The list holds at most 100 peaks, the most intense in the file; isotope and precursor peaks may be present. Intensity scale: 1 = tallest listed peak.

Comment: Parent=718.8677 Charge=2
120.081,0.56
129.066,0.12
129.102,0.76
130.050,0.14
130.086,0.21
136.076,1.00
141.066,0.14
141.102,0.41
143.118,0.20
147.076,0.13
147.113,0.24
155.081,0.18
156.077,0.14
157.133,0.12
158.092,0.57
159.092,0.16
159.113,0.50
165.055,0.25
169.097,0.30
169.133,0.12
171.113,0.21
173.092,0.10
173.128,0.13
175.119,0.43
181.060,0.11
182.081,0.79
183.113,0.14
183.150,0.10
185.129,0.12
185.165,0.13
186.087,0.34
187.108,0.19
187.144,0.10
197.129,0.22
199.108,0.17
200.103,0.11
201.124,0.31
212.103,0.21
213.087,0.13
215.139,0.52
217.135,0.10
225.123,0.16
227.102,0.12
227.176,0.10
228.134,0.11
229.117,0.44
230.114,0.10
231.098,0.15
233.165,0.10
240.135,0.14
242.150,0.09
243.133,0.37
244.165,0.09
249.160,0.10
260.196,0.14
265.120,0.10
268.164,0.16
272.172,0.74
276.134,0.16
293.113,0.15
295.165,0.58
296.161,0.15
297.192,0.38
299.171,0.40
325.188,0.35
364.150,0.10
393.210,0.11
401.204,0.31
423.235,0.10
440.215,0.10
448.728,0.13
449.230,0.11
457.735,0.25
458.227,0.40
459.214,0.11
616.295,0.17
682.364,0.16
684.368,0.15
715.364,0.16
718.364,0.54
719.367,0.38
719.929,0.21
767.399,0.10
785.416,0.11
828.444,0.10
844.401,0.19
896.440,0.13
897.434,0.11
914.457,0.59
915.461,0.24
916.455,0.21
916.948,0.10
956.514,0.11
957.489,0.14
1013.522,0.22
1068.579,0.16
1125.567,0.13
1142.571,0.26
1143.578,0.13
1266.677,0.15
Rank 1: NALKQETEVELY
Est. probability: 0.99
Close rivals: -
Modifications: none
Calculated monoisotopic mass: 1435.7195 Da
Precursor mass error: +1.0 ppm
From protein: Ras-related protein Rab-7a (Rab7a, P51150)
Location: 172-183
Protein's organism: Mus musculus
Precursor neutral mass: 1435.721 Da
Termini: one end was not made by the enzyme
Residues whose order the peaks leave open: N1-A2, K4-E6
Ion assignments: 136.076 is imm. Y | 182.081 is y1 | 914.457 is b8 | 295.165 is y2 | 158.092 is a2 | 299.171 is b3 | 186.087 is b2 | 1142.571 is b10 | 457.735 is b8++ | 915.461 is b8 M+1 | 1013.522 is b9 | 684.368 is b6 | 448.728 is b8-H2O++ | 1143.578 is b10 M+1 | 896.440 is b8-H2O | 449.230 is b8-H2O++ M+1 | 785.416 is b7 | 393.210 is b7++ | 767.399 is b7-H2O

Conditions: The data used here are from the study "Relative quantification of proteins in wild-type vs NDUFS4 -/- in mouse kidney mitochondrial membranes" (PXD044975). The sample originates from Mus musculus. The study examines how loss of complex I subunit NDUFS4, in a mouse model of Leigh syndrome, affects complex I structure, assembly and function. This dataset gives label-free relative quantification of proteins in kidney mitochondrial membranes from wild-type and ndufs4 knockout littermates, with repeated injections of one sample per genotype. The sample: material: kidney mitochondrial membranes; genotype: Ndufs4 knockout (-/-); health: Leigh syndrome model; time: age 4-5 weeks. Proteolysis: trypsin. The measurements used Q Exactive HF as the mass spectrometer and HCD for fragmentation.